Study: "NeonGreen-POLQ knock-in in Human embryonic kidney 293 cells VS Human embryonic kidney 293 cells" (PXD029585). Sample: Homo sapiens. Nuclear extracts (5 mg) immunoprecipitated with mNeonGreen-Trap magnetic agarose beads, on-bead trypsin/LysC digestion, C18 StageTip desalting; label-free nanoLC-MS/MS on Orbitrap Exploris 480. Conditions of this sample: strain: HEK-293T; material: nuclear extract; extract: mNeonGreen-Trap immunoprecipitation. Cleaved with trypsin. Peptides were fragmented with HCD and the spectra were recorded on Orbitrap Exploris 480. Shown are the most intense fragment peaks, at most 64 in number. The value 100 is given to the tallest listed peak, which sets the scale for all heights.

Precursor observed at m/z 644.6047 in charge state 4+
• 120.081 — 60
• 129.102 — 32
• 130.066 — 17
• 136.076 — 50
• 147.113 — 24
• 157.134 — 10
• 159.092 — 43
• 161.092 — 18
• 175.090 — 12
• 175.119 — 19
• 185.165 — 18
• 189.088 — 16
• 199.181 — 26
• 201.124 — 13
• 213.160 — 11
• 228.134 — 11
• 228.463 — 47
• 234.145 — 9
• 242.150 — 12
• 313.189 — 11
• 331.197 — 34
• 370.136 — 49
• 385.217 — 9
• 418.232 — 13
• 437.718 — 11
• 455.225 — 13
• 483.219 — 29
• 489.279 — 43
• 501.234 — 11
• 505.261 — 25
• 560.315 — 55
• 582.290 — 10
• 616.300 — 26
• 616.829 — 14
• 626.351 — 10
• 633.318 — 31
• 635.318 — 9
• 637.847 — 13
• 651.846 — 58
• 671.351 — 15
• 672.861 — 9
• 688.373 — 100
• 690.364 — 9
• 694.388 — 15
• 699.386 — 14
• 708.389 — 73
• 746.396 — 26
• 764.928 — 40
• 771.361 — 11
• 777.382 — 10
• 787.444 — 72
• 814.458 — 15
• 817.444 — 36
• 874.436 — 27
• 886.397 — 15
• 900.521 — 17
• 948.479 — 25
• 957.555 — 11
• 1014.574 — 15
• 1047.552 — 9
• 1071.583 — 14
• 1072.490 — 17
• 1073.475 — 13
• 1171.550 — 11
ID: RPEKPPYSYIALIVMAIQSSPSK (0.99)
Calculated monoisotopic mass: 2574.3880 Da | Precursor mass error: +0.7 ppm | Explained intensity: 45% | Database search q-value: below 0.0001 | Protein match: Forkhead box protein F2 (FOXF2, Q12947) | Species: Homo sapiens
Peak annotations:
• 120.081 — 60 <?>
• 129.102 — 32 <y1-H2O>
• 130.066 — 17 <?>
• 136.076 — 50 <imm Y>
• 147.113 — 24 <y1>
• 157.134 — 10 <?>
• 159.092 — 43 <?>
• 161.092 — 18 <?>
• 175.090 — 12 <?>
• 175.119 — 19 <?>
• 185.165 — 18 <internal IV-CO>
• 189.088 — 16 <?>
• 199.181 — 26 <?>
• 201.124 — 13 <?>
• 213.160 — 11 <internal IV>
• 228.134 — 11 <?>
• 228.463 — 47 <?>
• 234.145 — 9 <y2>
• 242.150 — 12 <internal IQ>
• 313.189 — 11 <y3-H2O>
• 331.197 — 34 <y3>
• 370.136 — 49 <?>
• 385.217 — 9 <?>
• 418.232 — 13 <y4>
• 437.718 — 11 <?>
• 455.225 — 13 <?>
• 483.219 — 29 <?>
• 489.279 — 43 <?>
• 501.234 — 11 <?>
• 505.261 — 25 <y5>
• 560.315 — 55 <?>
• 582.290 — 10 <?>
• 616.300 — 26 <y6-NH3>
• 616.829 — 14 <?>
• 626.351 — 10 <?>
• 633.318 — 31 <y6>
• 635.318 — 9 <?>
• 637.847 — 13 <?>
• 651.846 — 58 <b11++>
• 671.351 — 15 <?>
• 672.861 — 9 <?>
• 688.373 — 100 <b6-NH3>
• 690.364 — 9 <?>
• 694.388 — 15 <?>
• 699.386 — 14 <b12-H2O++>
• 708.389 — 73 <b12++>
• 746.396 — 26 <y7>
• 764.928 — 40 <b13++>
• 771.361 — 11 <?>
• 777.382 — 10 <?>
• 787.444 — 72 <?>
• 814.458 — 15 <b14++>
• 817.444 — 36 <y8>
• 874.436 — 27 <?>
• 886.397 — 15 <?>
• 900.521 — 17 <?>
• 948.479 — 25 <y9>
• 957.555 — 11 <?>
• 1014.574 — 15 <?>
• 1047.552 — 9 <y10>
• 1071.583 — 14 <?>
• 1072.490 — 17 <?>
• 1073.475 — 13 <?>
• 1171.550 — 11 <?>